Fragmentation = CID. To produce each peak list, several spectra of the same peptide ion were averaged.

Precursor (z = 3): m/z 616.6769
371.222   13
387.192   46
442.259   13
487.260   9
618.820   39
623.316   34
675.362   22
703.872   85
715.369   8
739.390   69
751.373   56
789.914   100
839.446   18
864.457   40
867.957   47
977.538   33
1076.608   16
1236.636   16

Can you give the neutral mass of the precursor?
1847.009 Da, calculated as (m/z − 1.00728) × 3.

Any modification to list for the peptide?
Yes, it bears carbamidomethylation on C8.

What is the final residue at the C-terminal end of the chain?
R = arginine.

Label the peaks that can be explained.
b4 371.22, y3 387.19, b5 442.26, y10(2+) 618.82, y5 623.32, y11(2+) 675.36, y12(2+) 703.87, y13(2+) 739.39, y6 751.37, y14(2+) 789.91, y15(2+) 839.45, y7 864.46, y16(2+) 867.96, y8 977.54, y9 1076.61, y10 1236.64

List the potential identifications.
* LGVTAGIC[Carbamidomethyl]VLIQHVPDR 99%

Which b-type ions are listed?
b4 and b5.

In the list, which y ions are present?
y3, y5, y6, y7, y8, y9, y10, y11, y12, y13, y14, y15 and y16.